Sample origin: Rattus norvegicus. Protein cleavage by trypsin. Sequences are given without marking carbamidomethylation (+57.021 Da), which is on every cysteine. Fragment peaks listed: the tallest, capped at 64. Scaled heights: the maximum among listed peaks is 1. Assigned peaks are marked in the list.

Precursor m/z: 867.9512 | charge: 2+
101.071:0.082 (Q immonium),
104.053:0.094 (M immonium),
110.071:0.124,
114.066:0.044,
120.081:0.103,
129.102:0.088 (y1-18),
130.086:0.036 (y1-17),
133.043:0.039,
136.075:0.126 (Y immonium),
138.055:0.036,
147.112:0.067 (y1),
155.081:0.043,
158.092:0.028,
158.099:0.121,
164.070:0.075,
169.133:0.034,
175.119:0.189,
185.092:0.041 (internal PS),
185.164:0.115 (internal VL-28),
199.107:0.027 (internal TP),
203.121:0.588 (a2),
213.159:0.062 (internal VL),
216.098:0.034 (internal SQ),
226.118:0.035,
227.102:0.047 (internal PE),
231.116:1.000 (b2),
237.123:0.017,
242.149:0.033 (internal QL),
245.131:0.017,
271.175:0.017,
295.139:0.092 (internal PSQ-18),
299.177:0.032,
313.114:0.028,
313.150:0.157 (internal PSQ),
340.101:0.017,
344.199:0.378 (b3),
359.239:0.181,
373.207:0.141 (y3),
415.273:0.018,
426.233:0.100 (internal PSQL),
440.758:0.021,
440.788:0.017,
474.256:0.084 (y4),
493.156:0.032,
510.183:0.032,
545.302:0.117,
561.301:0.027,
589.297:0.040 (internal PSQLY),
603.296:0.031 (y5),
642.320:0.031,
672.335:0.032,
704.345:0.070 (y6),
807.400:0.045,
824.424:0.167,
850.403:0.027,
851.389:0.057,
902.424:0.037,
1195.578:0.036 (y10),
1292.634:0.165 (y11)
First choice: MVLVPSQLYTETPEK, 99%
PTMs: none | Calculated mass: 1733.8910 Da | Error: -1.8 ppm | Intensity explained: 67% | Bonds covered: 9 of 14 | Specificity: one end was not made by the enzyme | Order taken from the database: M1-V2, S6-Y9, P13-E14